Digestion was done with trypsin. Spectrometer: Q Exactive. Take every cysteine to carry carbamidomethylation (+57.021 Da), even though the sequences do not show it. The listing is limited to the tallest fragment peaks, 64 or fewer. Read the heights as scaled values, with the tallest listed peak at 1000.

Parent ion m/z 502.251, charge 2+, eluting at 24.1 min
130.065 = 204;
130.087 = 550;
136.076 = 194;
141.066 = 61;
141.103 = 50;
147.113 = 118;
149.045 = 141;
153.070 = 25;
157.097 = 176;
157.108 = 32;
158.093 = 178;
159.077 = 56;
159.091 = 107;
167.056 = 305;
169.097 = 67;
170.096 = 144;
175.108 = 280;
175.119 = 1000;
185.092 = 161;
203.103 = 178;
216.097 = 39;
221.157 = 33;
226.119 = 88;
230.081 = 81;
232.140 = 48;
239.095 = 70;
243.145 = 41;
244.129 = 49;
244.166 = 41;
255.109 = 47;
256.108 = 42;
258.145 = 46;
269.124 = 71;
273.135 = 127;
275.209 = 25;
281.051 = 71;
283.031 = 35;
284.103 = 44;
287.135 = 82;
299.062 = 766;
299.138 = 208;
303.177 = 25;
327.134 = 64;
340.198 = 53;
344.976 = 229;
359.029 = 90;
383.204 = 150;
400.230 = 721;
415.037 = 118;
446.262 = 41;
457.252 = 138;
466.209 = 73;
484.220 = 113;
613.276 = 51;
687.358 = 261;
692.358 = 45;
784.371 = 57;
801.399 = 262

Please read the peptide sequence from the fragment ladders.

Precursor (2+) at m/z 502.251: neutral mass 1002.487 Da.

Stepping through the y ions from the C-terminus, beginning from water plus a proton (19.018):
y1 175.119: +156.101 = R
y2 232.140: +57.021 = G
y3 303.177: +71.037 = A
y4 400.230: +97.053 = P
y6 687.358: +287.128 = a gap that may be M + R, or T + W (this step gives no order)
y7 801.399: +114.041 = N
MH+ minus the last y ion: 202.10 = a gap that may be A + M, or T + T (this step gives no order)

The steps fix (202.10 Da)N(287.128 Da)PAGR, where a mass stands for residues that they leave open.

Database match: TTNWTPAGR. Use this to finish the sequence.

TT accounts for the 202.10 gap (calc. 202.095).
WT accounts for the 287.128 gap (calc. 287.127).
Its calculated mass is 1002.488 Da, and the precursor gives 1002.487.

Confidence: 0.99
Fragment ions: int(PA-CO) 141.103; y1-H2O 157.108; y1-NH3 158.093; W immonium 159.091; int(PA) 169.097; a2 175.108; y1 175.119; b2-H2O 185.092; b2 203.103; int(TN) 216.097; int(PAG) 226.119; y2 232.140; b3-H2O 299.138; y3 303.177; y4-NH3 383.204; y4 400.230; y6 687.358; y7-NH3 784.371; y7 801.399